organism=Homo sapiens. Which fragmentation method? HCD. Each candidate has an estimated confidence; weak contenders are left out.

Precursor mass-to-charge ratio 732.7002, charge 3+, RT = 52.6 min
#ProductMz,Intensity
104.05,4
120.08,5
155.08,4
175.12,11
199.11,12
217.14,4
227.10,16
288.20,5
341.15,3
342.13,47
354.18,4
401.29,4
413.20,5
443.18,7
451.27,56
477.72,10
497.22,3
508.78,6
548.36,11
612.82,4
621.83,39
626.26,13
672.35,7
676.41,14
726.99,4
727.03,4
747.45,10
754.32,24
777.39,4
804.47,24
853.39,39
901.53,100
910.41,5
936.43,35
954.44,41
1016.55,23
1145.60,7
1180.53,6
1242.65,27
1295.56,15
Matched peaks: y(1) (175.12), y(2) (288.20), y(3) (401.29), y(4) (548.36), y(5) (676.41), y(6) (747.45), y(7) (804.47), y(8) (901.53), y(8)^2 (451.27), y(9) (1016.55), y(9)^2 (508.78), y(10) (1145.60), y(11) (1242.65), y(11)^2 (621.83), y(12)^2 (672.35), b(4) (497.22), b(5) (626.26), b(6) (754.32), b(7) (853.39), b(8) (954.44), b(8)^2 (477.72), b(10) (1180.53), b(11) (1295.56), y(11)-18^2 (612.82), b(8)-18 (936.43), a(2) (217.14), int PG (155.08), int TP (199.11), int PE (227.10), int DPGA (341.15), int PED (342.13), int PGAQ (354.18), int TPED (443.18), imm. M (104.05), imm. F (120.08)
Hits:
1) MLDHEQVTPEDPGAQFLIR [99%]
Modified residues: none; Molecular formula: C96H150N26O31S; Calculated monoisotopic mass: 2195.0681 Da; Mass error: +4.9 ppm; Intensity explained: 97%; Protein: SUMO-activating enzyme subunit 1 (SAE1, Q9UBE0); Protein positions: 65-83; Taxon: Homo sapiens; Measured neutral mass: 2195.079 Da; Residues the ladder does not order: M1-H4